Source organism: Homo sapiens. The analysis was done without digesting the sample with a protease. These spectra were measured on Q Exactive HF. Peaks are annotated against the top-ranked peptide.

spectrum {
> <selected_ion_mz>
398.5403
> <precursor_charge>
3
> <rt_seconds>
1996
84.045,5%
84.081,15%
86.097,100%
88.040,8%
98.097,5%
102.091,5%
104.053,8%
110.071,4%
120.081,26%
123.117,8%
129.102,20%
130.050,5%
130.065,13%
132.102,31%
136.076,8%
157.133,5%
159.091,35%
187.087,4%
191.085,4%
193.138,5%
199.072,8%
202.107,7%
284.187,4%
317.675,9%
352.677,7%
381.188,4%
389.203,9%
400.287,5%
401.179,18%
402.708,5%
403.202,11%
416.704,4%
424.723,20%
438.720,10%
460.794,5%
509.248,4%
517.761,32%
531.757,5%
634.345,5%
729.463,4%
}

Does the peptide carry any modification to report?
No modification to report.

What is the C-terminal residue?
It is leucine or isoleucine (L/I).

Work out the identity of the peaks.
Imm-E-H2O at 84.045 | Imm-L/I at 86.097 | Imm-D at 88.040 | Imm-F at 120.081 | y1 at 132.102 | Imm-W at 159.091 | b5^2 at 352.677 | b3 at 401.179 | b6^2 at 403.202 | b7^2 at 438.720 | b8^2 at 531.757

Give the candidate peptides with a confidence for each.
REDFRTAWL
Confidence in the match: very strong
Competing matches: none in contention

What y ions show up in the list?
y1.

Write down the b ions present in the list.
b3, b5, b6, b7 and b8.

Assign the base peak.
The peak at m/z 86.097 comes from Imm-L/I, that is, the immonium ion of leucine or isoleucine.

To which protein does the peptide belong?
SH3 domain-binding protein 4 (SH3BP4, Q9P0V3), residues 280 to 288.